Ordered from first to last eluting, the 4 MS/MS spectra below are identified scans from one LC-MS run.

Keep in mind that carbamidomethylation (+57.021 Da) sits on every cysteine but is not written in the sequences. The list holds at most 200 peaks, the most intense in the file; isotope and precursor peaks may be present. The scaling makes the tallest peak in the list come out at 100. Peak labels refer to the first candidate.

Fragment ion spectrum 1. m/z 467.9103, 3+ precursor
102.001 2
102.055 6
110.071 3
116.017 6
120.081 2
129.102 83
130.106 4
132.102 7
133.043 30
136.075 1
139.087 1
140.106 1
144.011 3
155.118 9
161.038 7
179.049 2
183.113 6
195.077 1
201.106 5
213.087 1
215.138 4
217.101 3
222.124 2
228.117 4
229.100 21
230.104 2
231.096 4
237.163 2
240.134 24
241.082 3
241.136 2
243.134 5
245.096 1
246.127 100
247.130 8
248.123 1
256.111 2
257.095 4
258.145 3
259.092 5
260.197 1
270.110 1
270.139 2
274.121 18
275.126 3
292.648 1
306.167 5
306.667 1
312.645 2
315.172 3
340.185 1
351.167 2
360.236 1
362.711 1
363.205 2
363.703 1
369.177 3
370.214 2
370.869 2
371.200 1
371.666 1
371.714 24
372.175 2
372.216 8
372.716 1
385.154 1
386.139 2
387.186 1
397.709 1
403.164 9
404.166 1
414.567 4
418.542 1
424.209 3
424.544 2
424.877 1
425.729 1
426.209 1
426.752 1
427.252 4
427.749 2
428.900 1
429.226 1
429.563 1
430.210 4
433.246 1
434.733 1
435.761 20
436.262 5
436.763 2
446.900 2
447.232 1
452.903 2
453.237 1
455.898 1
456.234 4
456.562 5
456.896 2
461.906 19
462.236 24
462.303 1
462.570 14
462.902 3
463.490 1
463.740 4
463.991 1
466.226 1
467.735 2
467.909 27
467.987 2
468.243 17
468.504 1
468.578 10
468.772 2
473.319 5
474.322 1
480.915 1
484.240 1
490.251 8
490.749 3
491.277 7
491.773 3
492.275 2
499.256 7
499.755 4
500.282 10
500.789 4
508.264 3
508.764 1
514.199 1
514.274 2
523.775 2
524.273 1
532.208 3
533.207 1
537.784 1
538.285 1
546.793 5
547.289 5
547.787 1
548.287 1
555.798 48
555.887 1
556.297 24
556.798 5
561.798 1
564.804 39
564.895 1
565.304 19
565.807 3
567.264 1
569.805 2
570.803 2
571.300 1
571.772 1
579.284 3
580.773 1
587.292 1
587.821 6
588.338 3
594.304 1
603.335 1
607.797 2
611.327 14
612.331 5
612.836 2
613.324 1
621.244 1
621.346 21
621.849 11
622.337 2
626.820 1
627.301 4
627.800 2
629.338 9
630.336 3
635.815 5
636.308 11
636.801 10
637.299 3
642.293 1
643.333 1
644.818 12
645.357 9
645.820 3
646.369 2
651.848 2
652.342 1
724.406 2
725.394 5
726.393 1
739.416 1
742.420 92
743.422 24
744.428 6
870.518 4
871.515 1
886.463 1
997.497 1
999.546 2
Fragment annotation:
132.102,y1 +L
260.197,y2 +K
473.319,y4 +RG
237.163,y4(2+)
742.420,y7 +PGD
371.714,y7(2+)
870.518,y8 +K
435.761,y8(2+)
500.282,y9(2+) +E
564.804,y10(2+) +E
621.346,y11(2+) +L
414.567,y11(3+)
274.121,b2 +CL
403.164,b3 +E
532.208,b4 +E
571.772,b10(2+)
635.815,b11(2+) +K
724.406,y7-H2O
725.394,y7-NH3
362.711,y7-H2O(2+)
426.752,y8-H2O(2+)
427.252,y8-NH3(2+)
491.277,y9-H2O(2+)
555.798,y10-H2O(2+)
256.111,b2-H2O
385.154,b3-H2O
514.199,b4-H2O
642.293,b5-H2O
627.301,b11-NH3(2+)
133.043,a1
246.127,a2
461.906,precursor-H2O(3+)
462.236,precursor-NH3(3+)
467.909,precursor(3+)
215.138,internal LE-CO
231.096,internal EE-CO
240.134,internal EK-H2O
241.082,internal EE-H2O
243.134,internal LE
258.145,internal EK
259.092,internal EE
270.110,internal PGD
369.177,internal EEK-H2O
372.175,internal LEE
387.186,internal EEK
426.209,internal PGDR
484.240,internal EEKP
611.327,internal PGDRGK
102.055,Imm-E
241.136,internal EK-H2O iso1
247.130,a2 iso1
275.126,b2 iso1
372.216,y7(2+) iso1
372.716,y7(2+) iso2
404.166,b3 iso1
427.749,y8-NH3(2+) iso1
436.262,y8(2+) iso1
436.763,y8(2+) iso2
462.570,precursor-NH3(3+) iso1
462.902,precursor-NH3(3+) iso2
468.243,precursor(3+) iso1
468.578,precursor(3+) iso2
474.322,y4 iso1
491.773,y9-H2O(2+) iso1
492.275,y9-H2O(2+) iso2
500.789,y9(2+) iso1
533.207,b4 iso1
556.297,y10-H2O(2+) iso1
556.798,y10-H2O(2+) iso2
565.304,y10(2+) iso1
565.807,y10(2+) iso2
612.331,internal PGDRGK iso1
621.849,y11(2+) iso1
627.800,b11-NH3(2+) iso1
726.393,y7-NH3 iso1
743.422,y7 iso1
744.428,y7 iso2
871.515,y8 iso1
Proposed peptides:
  CLEEKPGDRGKL: confident, 99%
Mods: only the fixed ones | Intensity explained: 66% | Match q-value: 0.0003 | Protein: Large ribosomal subunit protein uL2 (RPL8, P62917) | Species: Homo sapiens | Specificity: one end was not made by the enzyme

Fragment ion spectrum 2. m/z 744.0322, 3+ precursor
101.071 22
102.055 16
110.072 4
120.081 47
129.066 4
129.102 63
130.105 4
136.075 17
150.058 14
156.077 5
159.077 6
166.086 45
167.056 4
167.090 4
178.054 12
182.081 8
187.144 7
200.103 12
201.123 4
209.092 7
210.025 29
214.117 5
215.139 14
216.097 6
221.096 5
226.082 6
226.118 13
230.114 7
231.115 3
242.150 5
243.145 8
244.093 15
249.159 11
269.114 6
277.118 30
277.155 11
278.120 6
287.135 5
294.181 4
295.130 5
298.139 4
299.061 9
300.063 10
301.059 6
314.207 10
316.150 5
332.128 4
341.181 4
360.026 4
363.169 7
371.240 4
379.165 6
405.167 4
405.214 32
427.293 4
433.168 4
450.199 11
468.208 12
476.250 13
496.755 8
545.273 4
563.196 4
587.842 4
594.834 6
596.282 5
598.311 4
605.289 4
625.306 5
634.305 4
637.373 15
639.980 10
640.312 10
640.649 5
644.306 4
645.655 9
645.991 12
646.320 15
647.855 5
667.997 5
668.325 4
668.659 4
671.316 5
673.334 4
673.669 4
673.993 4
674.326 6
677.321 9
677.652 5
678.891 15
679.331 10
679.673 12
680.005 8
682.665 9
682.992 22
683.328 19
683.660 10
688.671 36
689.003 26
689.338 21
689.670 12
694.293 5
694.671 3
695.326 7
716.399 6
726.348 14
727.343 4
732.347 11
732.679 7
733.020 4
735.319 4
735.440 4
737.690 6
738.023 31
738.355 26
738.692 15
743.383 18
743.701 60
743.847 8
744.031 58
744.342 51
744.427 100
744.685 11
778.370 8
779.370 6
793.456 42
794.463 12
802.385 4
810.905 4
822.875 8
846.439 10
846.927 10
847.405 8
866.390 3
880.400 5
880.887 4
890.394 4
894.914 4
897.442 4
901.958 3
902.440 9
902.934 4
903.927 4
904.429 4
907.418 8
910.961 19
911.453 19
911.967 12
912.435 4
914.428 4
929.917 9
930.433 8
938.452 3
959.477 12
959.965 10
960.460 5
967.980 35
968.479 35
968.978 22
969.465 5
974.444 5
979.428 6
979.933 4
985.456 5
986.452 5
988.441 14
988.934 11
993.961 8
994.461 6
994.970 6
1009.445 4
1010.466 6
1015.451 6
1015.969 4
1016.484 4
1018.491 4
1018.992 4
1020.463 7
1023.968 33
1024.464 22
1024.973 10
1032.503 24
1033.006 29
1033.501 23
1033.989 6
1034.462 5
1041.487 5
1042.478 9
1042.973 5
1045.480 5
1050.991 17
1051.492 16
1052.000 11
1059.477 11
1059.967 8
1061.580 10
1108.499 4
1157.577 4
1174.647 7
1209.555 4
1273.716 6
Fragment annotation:
166.086,y1 +F
295.130,y2 +E
605.289,y10(2+)
726.348,y12(2+) +EI
929.917,y15(2+) +YED
993.961,y16(2+) +K
1050.991,y17(2+) +N
243.145,b2 +KN
371.240,b3 +K
778.370,b6 +YED
907.418,b7 +E
810.905,b13(2+)
846.439,b14(2+) +A
910.961,b15(2+) +E
967.980,b16(2+) +N
1032.503,b17(2+) +E
277.118,y2-H2O
596.282,y10-H2O(2+)
985.456,y16-NH3(2+)
1042.478,y17-NH3(2+)
226.118,b2-NH3
890.394,b7-NH3
901.958,b15-H2O(2+)
902.440,b15-NH3(2+)
959.477,b16-NH3(2+)
737.690,precursor-H2O(3+)
738.023,precursor-NH3(3+)
743.701,precursor(3+)
102.055,Imm-E
120.081,Imm-F
136.075,Imm-Y
167.090,y1 iso1
278.120,y2-H2O iso1
738.355,precursor-NH3(3+) iso1
738.692,precursor-NH3(3+) iso2
744.031,precursor(3+) iso1
779.370,b6 iso1
902.934,b15-NH3(2+) iso1
968.479,b16(2+) iso1
968.978,b16(2+) iso2
994.461,y16(2+) iso1
994.970,y16(2+) iso2
1033.006,b17(2+) iso1
1033.501,b17(2+) iso2
1042.973,y17-NH3(2+) iso1
1051.492,y17(2+) iso1
1052.000,y17(2+) iso2
Proposed peptides:
  KNKYEDEINKRTTAENEF selected as M+1: confident, 99%
Mods: none | Intensity explained: 34% | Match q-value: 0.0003 | Protein: Keratin, type II cytoskeletal 5 (KRT5, P13647) | Species: Homo sapiens

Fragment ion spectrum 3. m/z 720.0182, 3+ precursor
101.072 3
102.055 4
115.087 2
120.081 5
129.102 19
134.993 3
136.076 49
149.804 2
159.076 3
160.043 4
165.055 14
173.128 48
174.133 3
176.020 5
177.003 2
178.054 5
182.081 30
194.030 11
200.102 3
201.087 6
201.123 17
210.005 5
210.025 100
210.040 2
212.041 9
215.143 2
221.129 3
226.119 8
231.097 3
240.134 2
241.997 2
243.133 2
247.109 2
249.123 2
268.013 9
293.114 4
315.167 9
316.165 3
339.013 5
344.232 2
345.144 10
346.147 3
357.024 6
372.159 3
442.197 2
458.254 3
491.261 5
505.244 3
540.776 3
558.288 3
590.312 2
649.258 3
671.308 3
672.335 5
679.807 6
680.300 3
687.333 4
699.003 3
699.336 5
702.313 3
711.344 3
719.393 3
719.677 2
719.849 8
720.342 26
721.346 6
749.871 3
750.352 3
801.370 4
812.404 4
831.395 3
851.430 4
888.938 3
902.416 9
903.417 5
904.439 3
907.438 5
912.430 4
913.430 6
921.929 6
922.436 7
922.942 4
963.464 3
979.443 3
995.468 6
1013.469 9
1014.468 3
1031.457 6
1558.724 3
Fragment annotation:
182.081,y1 +Y
345.144,y2 +Y
672.335,y5 +KAQ
801.370,y6 +E
902.416,y7 +T
1031.457,y8 +E
921.929,y15(2+)
201.123,b2 +SI
315.167,b3 +N
912.430,b8
1013.469,y8-H2O
913.430,y15-NH3(2+)
995.468,b9-H2O
173.128,a2
719.677,precursor(3+)
491.261,internal KAQY
101.072,Imm-Q
102.055,Imm-E
136.076,Imm-Y
174.133,a2 iso1
346.147,y2 iso1
903.417,y7 iso1
922.436,y15(2+) iso1
922.942,y15(2+) iso2
1014.468,y8-H2O iso1
Proposed peptides:
  SINPQKDETLETEKAQYY selected as M+1: confident, 99%
Mods: none | Intensity explained: 40% | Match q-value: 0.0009 | Protein: Alpha-centractin (ACTR1A, P61163) | Species: Homo sapiens

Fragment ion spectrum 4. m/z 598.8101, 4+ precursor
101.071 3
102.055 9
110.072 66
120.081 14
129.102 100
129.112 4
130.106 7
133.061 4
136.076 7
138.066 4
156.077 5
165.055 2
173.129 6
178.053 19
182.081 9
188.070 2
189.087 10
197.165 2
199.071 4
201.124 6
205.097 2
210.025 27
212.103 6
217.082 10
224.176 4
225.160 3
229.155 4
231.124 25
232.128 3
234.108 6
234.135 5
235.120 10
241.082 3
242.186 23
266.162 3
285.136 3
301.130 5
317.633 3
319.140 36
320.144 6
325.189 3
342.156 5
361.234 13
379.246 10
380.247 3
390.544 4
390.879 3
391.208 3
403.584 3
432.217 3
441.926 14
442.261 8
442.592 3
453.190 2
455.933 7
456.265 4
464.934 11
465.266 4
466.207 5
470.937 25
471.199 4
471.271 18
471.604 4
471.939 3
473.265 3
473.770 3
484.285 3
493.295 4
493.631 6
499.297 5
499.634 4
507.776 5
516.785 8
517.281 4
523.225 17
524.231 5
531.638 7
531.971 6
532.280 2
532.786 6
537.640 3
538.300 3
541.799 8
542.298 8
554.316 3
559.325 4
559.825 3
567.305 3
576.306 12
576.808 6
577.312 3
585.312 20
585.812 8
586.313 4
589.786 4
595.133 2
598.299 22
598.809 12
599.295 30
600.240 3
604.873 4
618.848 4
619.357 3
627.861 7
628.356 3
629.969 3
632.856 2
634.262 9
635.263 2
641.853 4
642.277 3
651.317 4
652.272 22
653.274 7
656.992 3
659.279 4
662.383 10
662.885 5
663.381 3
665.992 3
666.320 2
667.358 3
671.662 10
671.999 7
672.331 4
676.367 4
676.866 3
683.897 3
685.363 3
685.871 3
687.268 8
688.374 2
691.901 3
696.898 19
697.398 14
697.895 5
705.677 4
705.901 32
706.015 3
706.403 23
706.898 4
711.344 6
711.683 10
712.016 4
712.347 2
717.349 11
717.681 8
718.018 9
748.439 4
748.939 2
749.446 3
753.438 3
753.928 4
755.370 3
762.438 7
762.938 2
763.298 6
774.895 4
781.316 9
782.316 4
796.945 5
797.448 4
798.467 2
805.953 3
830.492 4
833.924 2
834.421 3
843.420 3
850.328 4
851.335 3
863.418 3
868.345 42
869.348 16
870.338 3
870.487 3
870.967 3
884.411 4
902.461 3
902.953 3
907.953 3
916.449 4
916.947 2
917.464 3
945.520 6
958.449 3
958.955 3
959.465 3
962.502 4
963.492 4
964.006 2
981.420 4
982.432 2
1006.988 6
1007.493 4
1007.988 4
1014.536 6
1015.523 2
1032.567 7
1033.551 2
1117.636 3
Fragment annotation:
182.081,y1 +Y
319.140,y2 +H
466.207,y3 +F
523.225,y4 +G
652.272,y5 +E
781.316,y6 +E
868.345,y7 +S
981.420,y8 +I
1006.988,y17(2+)
671.662,y17(3+)
717.349,y18(3+) +H
242.186,b2 +LK
379.246,b3 +H
604.873,b10(2+)
403.584,b10(3+)
662.383,b11(2+) +D
441.926,b11(3+)
705.901,b12(2+) +S
470.937,b12(3+)
762.438,b13(2+) +I
805.953,b14(2+) +S
537.640,b14(3+)
870.487,b15(2+) +E
301.130,y2-H2O
634.262,y5-H2O
317.633,y5-H2O(2+)
763.298,y6-H2O
850.328,y7-H2O
224.176,b2-H2O
225.160,b2-NH3
361.234,b3-H2O
696.898,b12-H2O(2+)
753.438,b13-H2O(2+)
753.928,b13-NH3(2+)
796.945,b14-H2O(2+)
173.129,internal SI-CO
189.087,internal SE-CO
199.071,internal SE-H2O
201.124,internal SI
205.097,internal GF
212.103,internal PN
217.082,internal SE
235.120,internal HP
266.162,internal KH
285.136,internal FH
325.189,internal PNI
342.156,internal GFH
471.199,internal EGFH
102.055,Imm-E
110.072,Imm-H
120.081,Imm-F
129.112,Imm-R
136.076,Imm-Y
320.144,y2 iso1
380.247,b3 iso1
442.261,b11(3+) iso1
442.592,b11(3+) iso2
471.271,b12(3+) iso1
471.604,b12(3+) iso2
471.939,b12(3+) iso3
524.231,y4 iso1
635.263,y5-H2O iso1
653.274,y5 iso1
662.885,b11(2+) iso1
671.999,y17(3+) iso1
672.331,y17(3+) iso2
697.398,b12-H2O(2+) iso1
697.895,b12-H2O(2+) iso2
706.403,b12(2+) iso1
717.681,y18(3+) iso1
718.018,y18(3+) iso2
762.938,b13(2+) iso1
782.316,y6 iso1
797.448,b14-H2O(2+) iso1
851.335,y7-H2O iso1
869.348,y7 iso1
982.432,y8 iso1
1007.493,y17(2+) iso1
1007.988,y17(2+) iso2
Proposed peptides:
  LKHPNIVRLHDSISEEGFHY selected as M+1: confident, 99%
Mods: none | Intensity explained: 51% | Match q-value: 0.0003

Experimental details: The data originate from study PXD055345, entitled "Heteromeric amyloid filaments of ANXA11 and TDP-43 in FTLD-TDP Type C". The sample was prepared from Homo sapiens. The sample: material: prefrontal cortex, sarkosyl-insoluble filament extract; clinical group: FTLD-TDP type C; extract: sarkosyl-insoluble, chymotrypsin digest; fraction: 1. Proteins were subjected to digestion with chymotrypsin. Spectra were acquired by HCD fragmentation; the instrument was Q Exactive Plus.